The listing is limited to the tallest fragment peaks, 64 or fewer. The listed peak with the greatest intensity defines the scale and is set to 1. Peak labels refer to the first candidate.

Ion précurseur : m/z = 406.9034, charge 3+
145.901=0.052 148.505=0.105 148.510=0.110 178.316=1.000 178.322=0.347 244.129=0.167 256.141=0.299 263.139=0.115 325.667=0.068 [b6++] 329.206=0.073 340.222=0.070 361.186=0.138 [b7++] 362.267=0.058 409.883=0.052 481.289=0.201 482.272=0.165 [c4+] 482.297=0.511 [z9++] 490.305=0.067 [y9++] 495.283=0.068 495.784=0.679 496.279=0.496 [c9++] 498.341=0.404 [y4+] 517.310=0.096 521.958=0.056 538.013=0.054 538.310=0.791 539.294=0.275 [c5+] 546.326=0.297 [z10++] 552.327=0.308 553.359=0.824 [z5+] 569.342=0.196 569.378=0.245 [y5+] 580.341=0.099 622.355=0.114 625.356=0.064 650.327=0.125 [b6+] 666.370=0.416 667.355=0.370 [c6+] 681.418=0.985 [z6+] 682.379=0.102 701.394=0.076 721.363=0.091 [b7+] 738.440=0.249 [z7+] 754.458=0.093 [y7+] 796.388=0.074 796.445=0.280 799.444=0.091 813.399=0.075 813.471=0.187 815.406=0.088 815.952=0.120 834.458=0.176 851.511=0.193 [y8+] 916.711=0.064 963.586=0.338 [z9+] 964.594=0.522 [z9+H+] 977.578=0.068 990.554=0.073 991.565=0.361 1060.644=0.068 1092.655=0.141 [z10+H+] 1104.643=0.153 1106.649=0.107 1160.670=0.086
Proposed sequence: [Gln->pyro-Glu]-QQKPGQAPRLL
Est. probability: 99%
Modified residues: cyclisation to pyroglutamate on the N-terminus
Calculated mass: 1217.6881 Da
Precursor error: +0.3 ppm
Share of listed intensity explained: 46%
Backbone bonds with an ion: 8 of 10
Neutral mass: 1217.688 Da
Order not shown by the fragments: P8-R9

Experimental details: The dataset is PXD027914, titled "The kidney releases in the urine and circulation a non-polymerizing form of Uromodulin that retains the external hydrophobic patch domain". The sample was obtained from Homo sapiens. The sample: method: Orbitrap Fusion Lumos, chymotrypsin digest, EThcD. Cleaved with chymotrypsin. Fragmentation | EThcD.